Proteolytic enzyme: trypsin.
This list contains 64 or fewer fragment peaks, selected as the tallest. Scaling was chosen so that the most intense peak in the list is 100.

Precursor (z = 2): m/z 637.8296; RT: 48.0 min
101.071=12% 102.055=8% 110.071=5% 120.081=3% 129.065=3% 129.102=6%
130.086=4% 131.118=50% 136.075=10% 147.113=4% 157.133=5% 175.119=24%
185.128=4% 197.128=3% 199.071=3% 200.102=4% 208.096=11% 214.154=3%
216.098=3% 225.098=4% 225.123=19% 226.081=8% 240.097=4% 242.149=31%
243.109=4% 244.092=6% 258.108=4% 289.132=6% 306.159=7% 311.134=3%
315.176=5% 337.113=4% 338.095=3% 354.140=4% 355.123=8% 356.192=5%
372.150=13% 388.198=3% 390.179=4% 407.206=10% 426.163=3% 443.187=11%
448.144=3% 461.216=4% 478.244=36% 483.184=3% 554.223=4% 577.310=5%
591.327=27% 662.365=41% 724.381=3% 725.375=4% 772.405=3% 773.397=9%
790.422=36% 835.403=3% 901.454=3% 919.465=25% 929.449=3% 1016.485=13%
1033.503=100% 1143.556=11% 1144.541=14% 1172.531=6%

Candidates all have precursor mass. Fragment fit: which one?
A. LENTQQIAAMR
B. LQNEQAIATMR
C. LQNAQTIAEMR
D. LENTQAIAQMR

Best fit: B
Match counts for b and y ions: 2 for A, 11 for B, 6 for C and 2 for D.

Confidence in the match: 99%
Peak assignments: 1033.503 = y9, 662.365 = y6, 478.244 = y4, 790.422 = y7, 242.149 = b2, 591.327 = y5, 919.465 = y8, 175.119 = y1, 225.123 = b2-NH3, 1144.541 = y10-NH3, 1016.485 = y9-NH3, 372.150 = int. QNE, 101.071 = imm(Q), 1143.556 = y10-H2O, 443.187 = int. NEQA, 407.206 = y3, 773.397 = y7-NH3, 226.081 = int. NE-H2O, 102.055 = imm(E), 306.159 = y2, 244.092 = int. NE, 289.132 = y2-NH3, 157.133 = int. AI-CO, 356.192 = b3, 461.216 = y4-NH3, 243.109 = int. QN, 185.128 = int. AI, 200.102 = int. QA, 258.108 = int. EQ, 240.097 = int. EQ-H2O, 390.179 = y3-NH3, 354.140 = int. QNE-H2O, 901.454 = y8-H2O, 216.098 = int. NE-CO, 772.405 = y7-H2O, 214.154 = a2